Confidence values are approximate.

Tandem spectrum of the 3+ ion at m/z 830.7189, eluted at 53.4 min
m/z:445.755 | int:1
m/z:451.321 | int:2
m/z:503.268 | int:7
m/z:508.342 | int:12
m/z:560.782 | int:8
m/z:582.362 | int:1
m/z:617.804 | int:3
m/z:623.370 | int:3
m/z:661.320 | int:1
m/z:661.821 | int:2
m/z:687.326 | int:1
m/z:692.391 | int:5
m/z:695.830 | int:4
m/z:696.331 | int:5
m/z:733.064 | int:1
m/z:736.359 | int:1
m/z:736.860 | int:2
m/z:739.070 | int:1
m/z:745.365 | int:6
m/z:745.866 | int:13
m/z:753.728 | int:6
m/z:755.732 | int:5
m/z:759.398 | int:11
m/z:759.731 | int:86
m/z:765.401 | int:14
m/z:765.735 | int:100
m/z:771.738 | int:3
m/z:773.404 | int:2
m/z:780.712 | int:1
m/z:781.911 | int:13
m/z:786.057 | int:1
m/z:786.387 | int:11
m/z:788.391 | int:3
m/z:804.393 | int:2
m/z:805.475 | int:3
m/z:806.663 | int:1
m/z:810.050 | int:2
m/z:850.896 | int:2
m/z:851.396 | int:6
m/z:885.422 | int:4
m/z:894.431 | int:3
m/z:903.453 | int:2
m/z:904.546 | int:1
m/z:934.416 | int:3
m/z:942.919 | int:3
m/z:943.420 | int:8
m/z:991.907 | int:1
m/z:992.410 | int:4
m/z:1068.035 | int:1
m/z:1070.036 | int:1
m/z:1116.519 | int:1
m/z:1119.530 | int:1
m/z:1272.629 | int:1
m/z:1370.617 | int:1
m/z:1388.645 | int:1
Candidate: [TMTpro]-ERTAQDDNSS[Phospho]VLS[Phospho]DGK[TMTpro]
Match confidence: fairly high
Next best: [TMTpro]-ERTAQDDNS[Phospho]SVLS[Phospho]DGK[TMTpro] (very low)
Modifications: a TMTpro tag on the N-terminus, phosphorylation on S10, phosphorylation on S13 and a TMTpro tag on K16
Molecular formula: C83[13C]14H164N24[15N]4O43P2
Theoretical neutral mass: 2489.1333 Da
Precursor error: +0.6 ppm
Share of listed intensity explained: 18%
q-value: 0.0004
Source protein: 26S proteasome regulatory subunit RPN2, putative (PF3D7_1466300, Q8IKH3)
Protein positions: 1012-1027
Organism: Plasmodium falciparum
Order not fixed by the main ion series: E1-Q5, S10-V11
Assigned peaks for the leading candidate:
b(5)^2: 445.76
y(1): 451.32
b(6)^2: 503.27
y(2): 508.34
b(7)^2: 560.78
b(8)^2: 617.80
y(3): 623.37
b(9)^2: 661.32
y(4)-H3PO4: 692.39
b(10)-H3PO4^2: 695.83
b(10)-H3PO4^2 M+1: 696.33
b(11)-H3PO4^2: 745.37
y(5)-H3PO4: 805.48
b(12)^2: 850.90
y(5): 903.45
y(6)-H3PO4: 904.55
b(14)-H3PO4^2: 942.92
b(14)^2: 991.91
y(9)-H3PO4: 1272.63

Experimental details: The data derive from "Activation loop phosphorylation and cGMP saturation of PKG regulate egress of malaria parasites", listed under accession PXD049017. Source species: Plasmodium falciparum 3D7. Sample conditions: strain: 3D7; material: schizonts; treatment: compound 2 for 2 h then washout for 15 min; extract: phosphopeptides (SMOAC TiO2 and Fe-NTA), high pH reversed-phase fraction; tmt mix: PKG-GFP control, pkg T695A and pkg T695E lines (rapamycin treated), 3 biological x 2 technical replicates; fraction: 4. Protease used: trypsin. Fragment spectra were generated by CID and measured on Orbitrap Eclipse.